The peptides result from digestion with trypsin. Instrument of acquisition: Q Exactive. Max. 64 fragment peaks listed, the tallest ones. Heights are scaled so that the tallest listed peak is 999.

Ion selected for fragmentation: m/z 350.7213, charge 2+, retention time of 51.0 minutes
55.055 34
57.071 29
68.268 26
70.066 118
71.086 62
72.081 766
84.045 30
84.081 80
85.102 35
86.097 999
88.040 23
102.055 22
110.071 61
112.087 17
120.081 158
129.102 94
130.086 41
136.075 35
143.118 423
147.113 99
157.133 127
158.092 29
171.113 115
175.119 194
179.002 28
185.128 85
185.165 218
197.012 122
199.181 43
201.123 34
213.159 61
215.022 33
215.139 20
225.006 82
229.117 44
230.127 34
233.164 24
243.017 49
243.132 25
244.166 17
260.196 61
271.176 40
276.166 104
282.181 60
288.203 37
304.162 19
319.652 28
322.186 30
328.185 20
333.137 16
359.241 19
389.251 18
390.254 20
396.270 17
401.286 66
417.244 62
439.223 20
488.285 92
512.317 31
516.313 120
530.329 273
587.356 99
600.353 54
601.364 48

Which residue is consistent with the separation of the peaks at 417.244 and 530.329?
Spacing 113.085 -> leucine or isoleucine (L/I), residue mass 113.084.

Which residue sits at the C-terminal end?
Lysine, written K.

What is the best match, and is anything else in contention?
* VALVNGK (0.90)

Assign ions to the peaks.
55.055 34 ?
57.071 29 ?
68.268 26 ?
70.066 118 ?
71.086 62 ?
72.081 766 imm V
84.045 30 ?
84.081 80 imm K-NH3
85.102 35 ?
86.097 999 imm L/I
88.040 23 ?
102.055 22 ?
110.071 61 ?
112.087 17 ?
120.081 158 ?
129.102 94 y1-H2O
130.086 41 y1-NH3
136.075 35 ?
143.118 423 a2
147.113 99 y1
157.133 127 internal AL-CO
158.092 29 ?
171.113 115 b2
175.119 194 ?
179.002 28 ?
185.128 85 internal AL
185.165 218 internal LV-CO
197.012 122 ?
199.181 43 ?
201.123 34 ?
213.159 61 internal LV
215.022 33 ?
215.139 20 ?
225.006 82 ?
229.117 44 ?
230.127 34 ?
233.164 24 ?
243.017 49 ?
243.132 25 ?
244.166 17 ?
260.196 61 ?
271.176 40 ?
276.166 104 ?
282.181 60 ?
288.203 37 ?
304.162 19 ?
319.652 28 ?
322.186 30 ?
328.185 20 ?
333.137 16 ?
359.241 19 ?
389.251 18 ?
390.254 20 ?
396.270 17 ?
401.286 66 ?
417.244 62 y4
439.223 20 ?
488.285 92 ?
512.317 31 ?
516.313 120 ?
530.329 273 y5
587.356 99 ?
600.353 54 ?
601.364 48 y6

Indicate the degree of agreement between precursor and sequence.
That is an error of +0.2 ppm, since the calculated m/z is 350.7212.